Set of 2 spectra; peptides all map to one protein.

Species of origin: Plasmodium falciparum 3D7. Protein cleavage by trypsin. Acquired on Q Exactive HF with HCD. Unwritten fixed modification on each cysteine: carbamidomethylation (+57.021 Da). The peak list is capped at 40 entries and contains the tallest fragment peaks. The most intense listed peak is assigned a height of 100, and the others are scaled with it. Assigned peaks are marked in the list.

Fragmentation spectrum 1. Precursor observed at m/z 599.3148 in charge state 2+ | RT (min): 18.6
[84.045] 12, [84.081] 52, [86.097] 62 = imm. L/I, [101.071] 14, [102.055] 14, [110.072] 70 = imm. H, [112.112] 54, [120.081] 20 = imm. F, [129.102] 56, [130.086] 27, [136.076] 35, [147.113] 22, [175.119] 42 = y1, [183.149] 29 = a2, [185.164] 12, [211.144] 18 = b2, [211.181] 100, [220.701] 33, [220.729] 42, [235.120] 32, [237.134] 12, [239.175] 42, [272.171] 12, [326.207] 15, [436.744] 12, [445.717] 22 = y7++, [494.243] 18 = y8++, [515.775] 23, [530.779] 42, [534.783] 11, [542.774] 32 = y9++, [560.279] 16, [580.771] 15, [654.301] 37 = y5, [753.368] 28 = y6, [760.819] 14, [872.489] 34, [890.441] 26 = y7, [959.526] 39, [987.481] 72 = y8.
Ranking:
1) LPPHVFTCAR (confidence 99%)

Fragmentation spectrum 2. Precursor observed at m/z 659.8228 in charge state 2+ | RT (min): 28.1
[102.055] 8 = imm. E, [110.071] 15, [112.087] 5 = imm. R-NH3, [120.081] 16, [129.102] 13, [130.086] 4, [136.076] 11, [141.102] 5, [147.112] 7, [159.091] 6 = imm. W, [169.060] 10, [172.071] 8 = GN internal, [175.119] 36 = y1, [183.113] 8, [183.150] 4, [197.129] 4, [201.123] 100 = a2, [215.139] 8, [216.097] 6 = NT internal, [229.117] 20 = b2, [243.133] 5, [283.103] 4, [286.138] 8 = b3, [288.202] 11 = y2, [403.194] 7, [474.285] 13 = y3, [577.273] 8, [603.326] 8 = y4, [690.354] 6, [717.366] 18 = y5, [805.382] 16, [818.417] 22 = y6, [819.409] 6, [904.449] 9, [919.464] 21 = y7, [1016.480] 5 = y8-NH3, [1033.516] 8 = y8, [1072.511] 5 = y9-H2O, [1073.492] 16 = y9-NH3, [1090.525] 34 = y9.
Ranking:
1) DLGNTTNEWIR (confidence 99%)

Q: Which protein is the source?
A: Myosin-A (MyoA, Q8IDR3).

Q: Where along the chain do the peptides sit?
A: DLGNTTNEWIR (142-152), LPPHVFTCAR (163-172).

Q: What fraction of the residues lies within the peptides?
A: The protein has 818 residues and they cover 21 of them (3%).